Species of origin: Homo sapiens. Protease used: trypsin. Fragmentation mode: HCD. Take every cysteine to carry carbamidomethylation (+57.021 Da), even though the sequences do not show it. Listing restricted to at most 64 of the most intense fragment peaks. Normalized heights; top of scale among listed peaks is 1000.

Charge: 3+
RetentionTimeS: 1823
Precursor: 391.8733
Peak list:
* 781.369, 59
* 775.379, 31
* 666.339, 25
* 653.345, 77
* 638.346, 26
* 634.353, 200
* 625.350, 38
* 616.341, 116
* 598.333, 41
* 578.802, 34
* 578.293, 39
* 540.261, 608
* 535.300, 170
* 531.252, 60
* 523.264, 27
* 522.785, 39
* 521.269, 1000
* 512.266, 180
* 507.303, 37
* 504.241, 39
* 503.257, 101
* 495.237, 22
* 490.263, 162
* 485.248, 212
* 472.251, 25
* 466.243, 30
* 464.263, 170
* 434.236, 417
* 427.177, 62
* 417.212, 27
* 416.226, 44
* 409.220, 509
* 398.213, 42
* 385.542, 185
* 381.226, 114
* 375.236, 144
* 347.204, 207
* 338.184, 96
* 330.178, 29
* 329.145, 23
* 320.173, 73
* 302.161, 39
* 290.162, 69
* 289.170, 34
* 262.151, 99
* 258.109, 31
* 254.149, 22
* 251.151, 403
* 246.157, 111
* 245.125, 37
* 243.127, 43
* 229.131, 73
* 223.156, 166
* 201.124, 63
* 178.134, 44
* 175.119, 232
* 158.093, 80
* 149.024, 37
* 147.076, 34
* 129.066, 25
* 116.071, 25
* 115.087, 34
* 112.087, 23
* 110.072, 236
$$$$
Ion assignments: 175.119 [y1 +R], 246.157 [y2 +A], 347.204 [y3 +T], 434.236 [y4 +S], 521.269 [y5 +S], 634.353 [y6 +L], 251.151 [b2 +HL], 338.184 [b3 +S], 409.220 [b4 +A], 540.261 [b5 +M], 653.345 [b6 +L], 158.093 [y1-NH3], 229.131 [y2-NH3], 330.178 [y3-NH3], 416.226 [y4-H2O], 417.212 [y4-NH3], 503.257 [y5-H2O], 504.241 [y5-NH3], 616.341 [y6-H2O], 320.173 [b3-H2O], 223.156 [a2], 381.226 [a4], 512.266 [a5], 625.350 [a6], 201.124 [internal-LS], 110.072 [imm. H], 112.087 [imm. R-NH3]
First choice: HLSAMLSSTAR
How sure: 99%
Next best: none in contention
Modifications: none
Molecular formula: C48H84N16O16S
Calculated mass: 1172.5972 Da
Precursor mass error: +0.7 ppm
Bonds covered: 9 of 10
Protein's organism: Homo sapiens
Neutral mass: 1172.598 Da